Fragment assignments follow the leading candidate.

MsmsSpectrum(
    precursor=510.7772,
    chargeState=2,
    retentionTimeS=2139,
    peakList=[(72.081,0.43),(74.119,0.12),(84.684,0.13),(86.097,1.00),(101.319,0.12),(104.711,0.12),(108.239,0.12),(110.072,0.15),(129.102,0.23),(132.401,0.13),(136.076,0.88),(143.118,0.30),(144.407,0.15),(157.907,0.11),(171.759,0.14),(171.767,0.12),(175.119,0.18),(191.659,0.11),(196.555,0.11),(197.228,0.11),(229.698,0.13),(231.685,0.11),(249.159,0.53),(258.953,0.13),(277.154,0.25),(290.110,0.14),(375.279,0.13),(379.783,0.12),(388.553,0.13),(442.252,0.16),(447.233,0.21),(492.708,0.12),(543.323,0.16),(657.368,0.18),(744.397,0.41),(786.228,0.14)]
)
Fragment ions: 86.097 = imm. L/I; 136.076 = imm. Y; 175.119 = y1; 249.159 = a2; 277.154 = b2; 543.323 = y5; 657.368 = y7; 744.397 = y8
Top hit: LYSGGPIASR
Confidence: 0.90
Cleavages seen: 4 of 9
From protein: Proproteinase E-like (LOC115591486, A0A671WL09)
Protein positions: 162-171
Organism: Sparus aurata
Neutral mass: 1019.540 Da
Order not fixed by the main ion series: L1-Y2, P6-S9

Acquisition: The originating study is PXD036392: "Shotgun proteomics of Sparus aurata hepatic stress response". Sample origin: Sparus aurata. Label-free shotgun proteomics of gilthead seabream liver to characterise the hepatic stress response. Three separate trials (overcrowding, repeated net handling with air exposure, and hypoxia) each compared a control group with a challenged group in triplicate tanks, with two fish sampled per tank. Conditions of this sample: material: liver; trial: overcrowding; time: 54 days. Digestion was done with trypsin. Spectra from Q Exactive.